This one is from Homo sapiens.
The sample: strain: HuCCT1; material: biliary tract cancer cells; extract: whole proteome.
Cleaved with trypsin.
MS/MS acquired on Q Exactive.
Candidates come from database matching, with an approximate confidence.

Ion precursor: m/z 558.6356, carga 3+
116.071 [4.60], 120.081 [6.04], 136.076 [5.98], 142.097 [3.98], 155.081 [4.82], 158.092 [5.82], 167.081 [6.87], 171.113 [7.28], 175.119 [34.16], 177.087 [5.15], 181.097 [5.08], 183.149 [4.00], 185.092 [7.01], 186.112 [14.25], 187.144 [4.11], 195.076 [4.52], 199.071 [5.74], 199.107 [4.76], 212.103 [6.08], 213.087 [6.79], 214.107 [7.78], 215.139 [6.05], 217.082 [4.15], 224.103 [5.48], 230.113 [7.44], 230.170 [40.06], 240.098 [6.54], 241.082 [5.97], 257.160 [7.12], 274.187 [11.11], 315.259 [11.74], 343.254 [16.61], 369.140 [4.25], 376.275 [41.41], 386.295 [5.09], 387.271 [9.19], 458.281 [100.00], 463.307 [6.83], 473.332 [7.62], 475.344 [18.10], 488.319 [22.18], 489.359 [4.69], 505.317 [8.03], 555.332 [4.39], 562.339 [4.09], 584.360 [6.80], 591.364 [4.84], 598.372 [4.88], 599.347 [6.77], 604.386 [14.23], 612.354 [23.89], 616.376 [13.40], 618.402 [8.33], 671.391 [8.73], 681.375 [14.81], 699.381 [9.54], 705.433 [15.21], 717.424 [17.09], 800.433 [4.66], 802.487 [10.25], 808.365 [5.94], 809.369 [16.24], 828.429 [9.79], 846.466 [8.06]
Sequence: [TMT6plex]-LDPGSEETQTLVR
Probability correct: 99%
PTMs: a TMT 6/10/11-plex tag on the N-terminus
Molecular formula: C68[13C]4H121N18[15N]O26
Precursor error: +0.9 ppm
Share of listed intensity explained: 62%
Cleavages seen: 12 of 12
Measured neutral mass: 1672.885 Da
Peak labels: 155.08 is int. PG, 158.09 is y1-NH3, 175.12 is y1, 185.09 is int. DP-CO, 187.14 is int. TL-CO, 199.07 is int. SE-H2O, 212.10 is int. TQ-H2O, 213.09 is int. DP, 215.14 is int. TL, 217.08 is int. SE, 230.11 is int. TQ, 230.17 is intact tag, 257.16 is y2-NH3, 274.19 is y2, 315.26 is a1, 343.25 is b1, 387.27 is y3, 458.28 is b2, 488.32 is y4, 555.33 is b3, 584.36 is a4, 598.37 is y5-H2O, 599.35 is y5-NH3, 612.35 is b4, 616.38 is y5, 671.39 is a5, 681.38 is b5-H2O, 699.38 is b5, 717.42 is y6, 800.43 is a6, 828.43 is b6, 846.47 is y7